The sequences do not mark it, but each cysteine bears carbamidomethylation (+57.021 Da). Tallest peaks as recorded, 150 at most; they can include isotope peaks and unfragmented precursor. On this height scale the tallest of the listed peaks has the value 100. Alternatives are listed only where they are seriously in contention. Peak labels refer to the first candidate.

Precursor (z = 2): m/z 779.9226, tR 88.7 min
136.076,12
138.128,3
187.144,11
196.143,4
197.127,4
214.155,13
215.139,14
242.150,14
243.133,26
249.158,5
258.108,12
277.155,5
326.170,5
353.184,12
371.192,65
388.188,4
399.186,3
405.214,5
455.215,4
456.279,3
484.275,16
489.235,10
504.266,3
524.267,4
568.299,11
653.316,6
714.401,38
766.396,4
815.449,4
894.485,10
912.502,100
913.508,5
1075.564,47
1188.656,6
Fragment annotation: Imm-Y 136.08, internal-QL-CO 214.16, a2 215.14, internal-QL 242.15, b2 243.13, internal-LY-CO 249.16, internal-EQ 258.11, internal-LY 277.16, internal-PID 326.17, b3-H2O 353.18, b3 371.19, internal-QLY 405.21, internal-PIDE 455.22, a4 456.28, b4 484.28, y4 504.27, internal-PTPID 524.27, internal-PIDEL 568.30, internal-PTPIDE 653.32, y6 714.40, y7 815.45, y8-H2O 894.49, y8 912.50, y8 isotope 913.51, y9 1075.56, y10 1188.66
Likeliest peptide: LEQLYPTPIDELK
Match probability: 99%
Molecular formula: C72H115N15O23; Theoretical neutral mass: 1557.8290 Da; Precursor error: +1.0 ppm; Cleavages seen: 7 of 12; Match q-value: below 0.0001; Measured neutral mass: 1557.831 Da; Order taken from the database: L1-E2, P8-I9, D10-K13

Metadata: Sample organism: Microbacterium sp. The enzyme used for digestion was trypsin. Instrument: Q Exactive HF.